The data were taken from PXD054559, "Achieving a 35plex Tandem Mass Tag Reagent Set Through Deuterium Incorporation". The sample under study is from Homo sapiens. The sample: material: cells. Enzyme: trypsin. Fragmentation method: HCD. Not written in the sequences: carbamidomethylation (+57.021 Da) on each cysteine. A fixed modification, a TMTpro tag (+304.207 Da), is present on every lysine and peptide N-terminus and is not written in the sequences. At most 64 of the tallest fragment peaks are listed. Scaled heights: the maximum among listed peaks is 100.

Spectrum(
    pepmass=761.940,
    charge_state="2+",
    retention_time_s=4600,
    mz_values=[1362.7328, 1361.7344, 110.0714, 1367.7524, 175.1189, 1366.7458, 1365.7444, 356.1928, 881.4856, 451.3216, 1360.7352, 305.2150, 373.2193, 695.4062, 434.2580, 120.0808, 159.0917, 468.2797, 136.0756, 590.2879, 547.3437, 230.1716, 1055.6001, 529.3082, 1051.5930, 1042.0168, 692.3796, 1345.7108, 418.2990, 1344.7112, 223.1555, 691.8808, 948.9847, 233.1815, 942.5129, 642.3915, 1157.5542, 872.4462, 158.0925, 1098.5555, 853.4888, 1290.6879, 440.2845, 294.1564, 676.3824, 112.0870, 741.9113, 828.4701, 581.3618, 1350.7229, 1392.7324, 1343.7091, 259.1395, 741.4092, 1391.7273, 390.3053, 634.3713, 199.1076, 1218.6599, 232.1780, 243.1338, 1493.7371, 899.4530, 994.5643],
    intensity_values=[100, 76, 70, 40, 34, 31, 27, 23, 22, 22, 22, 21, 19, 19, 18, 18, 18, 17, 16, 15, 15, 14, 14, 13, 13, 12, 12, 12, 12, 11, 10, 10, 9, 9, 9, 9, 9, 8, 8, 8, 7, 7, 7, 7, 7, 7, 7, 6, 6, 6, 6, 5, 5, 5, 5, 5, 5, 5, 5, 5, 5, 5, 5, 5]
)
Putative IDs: {"YLNWIGVPTR": "almost certain"}
Mods: only the fixed ones; Monoisotopic mass: 1521.8628 Da; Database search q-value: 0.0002; From protein: 6-phosphofructo-2-kinase/fructose-2,6-bisphosphatase 4 (PFKFB4, Q16877); Location: 62-71; Species: Homo sapiens; Neutral mass: 1521.865 Da; Residues whose order the peaks leave open: P8-T9
Matched peaks:
| m/z | ion |
|---|---|
| 175.1189 | y1 +R |
| 373.2193 | y3 +PT |
| 529.3082 | y5 +GV |
| 642.3915 | y6 +I |
| 828.4701 | y7 +W |
| 942.5129 | y8 +N |
| 1055.6001 | y9 +L |
| 468.2797 | b1 +Y |
| 581.3618 | b2 +L |
| 695.4062 | b3 +N |
| 881.4856 | b4 +W |
| 994.5643 | b5 +I |
| 1051.5930 | b6 +G |
| 158.0925 | y1-NH3 |
| 259.1395 | y2-NH3 |
| 356.1928 | y3-NH3 |
| 440.2845 | a1 |
| 853.4888 | a4 |
| 112.0870 | imm R-NH3 |
| 136.0756 | imm Y |
| 159.0917 | imm W |
| 305.2150 | whole tag |